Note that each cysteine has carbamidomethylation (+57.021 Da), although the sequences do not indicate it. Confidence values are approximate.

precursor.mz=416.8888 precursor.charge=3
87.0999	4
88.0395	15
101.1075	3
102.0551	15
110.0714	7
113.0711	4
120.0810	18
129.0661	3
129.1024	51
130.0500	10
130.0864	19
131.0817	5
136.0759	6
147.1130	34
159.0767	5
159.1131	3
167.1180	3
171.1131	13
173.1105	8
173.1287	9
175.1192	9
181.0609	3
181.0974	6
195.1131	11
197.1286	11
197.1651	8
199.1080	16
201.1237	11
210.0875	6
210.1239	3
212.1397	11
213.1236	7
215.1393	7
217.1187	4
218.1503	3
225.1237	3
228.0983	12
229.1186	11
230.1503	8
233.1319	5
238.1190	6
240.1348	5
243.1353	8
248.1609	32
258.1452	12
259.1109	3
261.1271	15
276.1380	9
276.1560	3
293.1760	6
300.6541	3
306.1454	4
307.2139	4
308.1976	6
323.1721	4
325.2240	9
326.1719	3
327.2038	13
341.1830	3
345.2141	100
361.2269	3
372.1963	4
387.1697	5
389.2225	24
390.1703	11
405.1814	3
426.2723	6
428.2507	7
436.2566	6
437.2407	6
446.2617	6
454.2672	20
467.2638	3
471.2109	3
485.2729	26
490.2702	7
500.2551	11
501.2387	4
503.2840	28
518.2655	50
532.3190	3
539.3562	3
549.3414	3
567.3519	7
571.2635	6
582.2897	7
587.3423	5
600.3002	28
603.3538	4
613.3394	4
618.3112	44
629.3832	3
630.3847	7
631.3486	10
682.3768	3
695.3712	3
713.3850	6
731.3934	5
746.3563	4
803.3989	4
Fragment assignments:
y1 +K	147.1130
y2 +T	248.1609
y3 +P	345.2141
y3^2	173.1105
y4 +T	446.2617
y5 +G	503.2840
y6 +D	618.3112
y7 +L	731.3934
b2 +KM[Oxidation]	276.1380
b3 +L	389.2225
b3^2	195.1131
b4 +E	518.2655
b5 +L	631.3486
b7 +DG	803.3989
y1-H2O	129.1024
y1-NH3	130.0864
y2-H2O	230.1503
y3-H2O	327.2038
y4-H2O	428.2507
y5-H2O	485.2729
y6-H2O	600.3002
y6-H2O^2	300.6541
y7-H2O	713.3850
b2-CH4SO	212.1397
b2-NH3	259.1109
b3-CH4SO	325.2240
b3-NH3	372.1963
b4-CH4SO	454.2672
b4-H2O	500.2551
b5-CH4SO	567.3519
b5-H2O	613.3394
b6-CH4SO	682.3768
a1	101.1075
a3	361.2269
a4	490.2702
a5	603.3538
internal GT-CO	131.0817
internal GT	159.0767
internal TP-CO	171.1131
internal TP-H2O	181.0974
internal TP	199.1080
internal LD-CO	201.1237
internal LE-CO	215.1393
internal LE-H2O	225.1237
internal LD	229.1186
internal M[Oxidation]L-CO	233.1319
internal LE	243.1353
internal M[Oxidation]L	261.1271
internal M[Oxidation]LE	390.1703
Imm-D	88.0395
Imm-E	102.0551
Rank 1: KM[Oxidation]LELDGTPTK (prob. 0.99)
Molecular formula: C53H93N13O19S
Precursor mass error: +1.1 ppm
Matched intensity: 74%
Bonds covered: 9 of 10
Order not shown by the fragments: K1-M2

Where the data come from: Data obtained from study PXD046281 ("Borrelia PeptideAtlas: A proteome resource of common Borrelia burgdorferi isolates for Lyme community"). The sample was sourced from Borreliella burgdorferi. Conditions of this sample: run type: fraction series; strain: B31-5A4; extract: total proteome, high pH reversed-phase fractionation; fraction: fraction 11.